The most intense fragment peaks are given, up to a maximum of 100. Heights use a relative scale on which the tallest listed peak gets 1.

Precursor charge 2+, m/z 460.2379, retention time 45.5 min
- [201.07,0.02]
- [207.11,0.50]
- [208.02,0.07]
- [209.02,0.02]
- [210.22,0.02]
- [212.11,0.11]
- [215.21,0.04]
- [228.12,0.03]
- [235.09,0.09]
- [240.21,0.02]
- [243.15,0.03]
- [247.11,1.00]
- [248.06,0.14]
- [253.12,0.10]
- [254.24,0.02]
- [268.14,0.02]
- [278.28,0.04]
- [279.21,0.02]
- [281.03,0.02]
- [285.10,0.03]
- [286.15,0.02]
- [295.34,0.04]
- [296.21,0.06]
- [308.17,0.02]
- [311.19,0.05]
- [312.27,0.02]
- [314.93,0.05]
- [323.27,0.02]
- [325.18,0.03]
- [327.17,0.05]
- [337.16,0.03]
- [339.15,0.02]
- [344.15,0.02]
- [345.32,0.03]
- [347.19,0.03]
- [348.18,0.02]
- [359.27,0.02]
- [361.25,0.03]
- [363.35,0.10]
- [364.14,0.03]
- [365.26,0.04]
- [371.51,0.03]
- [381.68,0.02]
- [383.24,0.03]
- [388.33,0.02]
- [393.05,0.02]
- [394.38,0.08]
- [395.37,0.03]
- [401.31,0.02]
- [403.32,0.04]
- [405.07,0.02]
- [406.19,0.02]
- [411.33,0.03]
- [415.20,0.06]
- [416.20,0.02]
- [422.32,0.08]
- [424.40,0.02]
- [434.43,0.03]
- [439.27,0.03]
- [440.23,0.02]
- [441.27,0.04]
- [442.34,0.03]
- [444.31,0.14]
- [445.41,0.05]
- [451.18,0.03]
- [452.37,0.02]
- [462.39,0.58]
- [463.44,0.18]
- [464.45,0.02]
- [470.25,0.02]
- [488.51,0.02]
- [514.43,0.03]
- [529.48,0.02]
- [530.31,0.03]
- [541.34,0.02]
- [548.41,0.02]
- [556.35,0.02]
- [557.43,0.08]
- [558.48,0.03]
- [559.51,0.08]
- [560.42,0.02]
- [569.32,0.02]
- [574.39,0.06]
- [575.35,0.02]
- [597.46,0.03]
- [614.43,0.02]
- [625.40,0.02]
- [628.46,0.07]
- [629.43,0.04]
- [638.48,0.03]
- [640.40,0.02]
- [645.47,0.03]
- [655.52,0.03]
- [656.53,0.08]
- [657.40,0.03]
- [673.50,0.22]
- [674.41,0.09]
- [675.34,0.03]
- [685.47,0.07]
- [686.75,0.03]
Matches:
1) SFKVPNPM	95%
Modified residues: none
Chemical formula: C42H66N10O11S
Error: -2.3 ppm
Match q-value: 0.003
Observed mass: 918.461 Da
Annotated peaks:
a2: 207.11
b2: 235.09
y2: 247.11
b3-H2O: 345.32
y3: 361.25
b3: 363.35
b4-H2O: 444.31
b4: 462.39
b4 isotope: 463.44
y5: 557.43
y5 isotope: 558.48
b5: 559.51
b5 isotope: 560.42
b6: 673.50
b6 isotope: 674.41
y6: 685.47

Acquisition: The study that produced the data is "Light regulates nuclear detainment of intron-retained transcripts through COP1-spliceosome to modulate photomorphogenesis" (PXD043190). The sample was obtained from Arabidopsis thaliana. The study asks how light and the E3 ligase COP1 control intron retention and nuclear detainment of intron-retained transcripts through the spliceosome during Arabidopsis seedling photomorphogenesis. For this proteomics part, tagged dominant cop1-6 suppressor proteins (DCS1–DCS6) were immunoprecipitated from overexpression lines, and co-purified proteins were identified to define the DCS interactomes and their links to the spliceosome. Sample conditions: genotype: DCS4 overexpression (Flag tag); treatment: immunoprecipitation bait DCS4 (Flag tag). The sample was digested using trypsin. How were the spectra acquired? On Orbitrap Fusion, using HCD. The fragment scans are low resolution (about ±0.5 m/z).